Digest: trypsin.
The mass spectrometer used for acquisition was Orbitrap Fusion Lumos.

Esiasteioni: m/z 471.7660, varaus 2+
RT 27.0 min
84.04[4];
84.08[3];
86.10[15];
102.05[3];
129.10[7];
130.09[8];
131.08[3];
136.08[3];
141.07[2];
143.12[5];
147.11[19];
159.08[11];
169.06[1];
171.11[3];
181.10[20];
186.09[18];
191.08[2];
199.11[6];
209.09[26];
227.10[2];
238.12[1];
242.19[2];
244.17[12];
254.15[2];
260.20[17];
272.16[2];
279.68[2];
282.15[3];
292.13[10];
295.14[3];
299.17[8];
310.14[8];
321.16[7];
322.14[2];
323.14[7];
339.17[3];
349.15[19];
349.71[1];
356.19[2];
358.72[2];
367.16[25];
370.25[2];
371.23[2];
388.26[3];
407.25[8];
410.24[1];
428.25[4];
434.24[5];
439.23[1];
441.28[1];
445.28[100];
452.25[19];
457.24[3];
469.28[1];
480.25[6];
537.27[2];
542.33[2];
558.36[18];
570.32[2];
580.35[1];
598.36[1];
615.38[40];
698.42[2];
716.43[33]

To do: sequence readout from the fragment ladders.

Precursor m/z 471.7660 at 2+ works out to 941.517 Da neutral mass.

y series read C-terminus first; origin at water plus a proton (19.018):
y1 147.11: +128.09 = K
y2 260.20: +113.09 = L/I
y3 388.26: +128.06 = Q
y4 445.28: +57.02 = G
y5 558.36: +113.08 = L/I
y6 615.38: +57.02 = G
y7 716.43: +101.05 = T
What is left from the last y ion to MH+: 226.09 = perhaps E + P (order unknown)

From these steps alone: <226.09>TGLGQLK. I and L are not distinguished.

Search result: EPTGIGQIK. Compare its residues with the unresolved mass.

226.09: EP, 226.095 by calculation
Its calculated mass is 941.518 Da, and the precursor gives 941.517.

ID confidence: 99%
Identified fragments: 84.04 imm E-H2O | 84.08 imm K-NH3 | 86.10 imm L/I | 102.05 a1+ | 129.10 y1-H2O+ | 130.09 y1-NH3+ | 131.08 int TG-CO | 141.07 int TG-H2O | 143.12 int GI-CO | 147.11 y1+ | 159.08 int TG | 171.11 int GI | 186.09 int GQ | 199.11 a2+ | 209.09 b2-H2O+ | 227.10 b2+ | 242.19 y2-H2O+ | 254.15 int TGI-H2O | 260.20 y2+ | 272.16 int TGI | 279.68 y5++ | 299.17 int IGQ | 310.14 b3-H2O+ | 349.71 y7-H2O++ | 356.19 int GIGQ | 358.72 y7++ | 367.16 b4-H2O+ | 370.25 y3-H2O+ | 371.23 y3-NH3+ | 388.26 y3+ | 407.25 y8++ | 428.25 y4-NH3+ | 445.28 y4+ | 480.25 b5-H2O+ | 537.27 b6-H2O+ | 558.36 y5+ | 598.36 y6-NH3+ | 615.38 y6+ | 698.42 y7-H2O+ | 716.43 y7+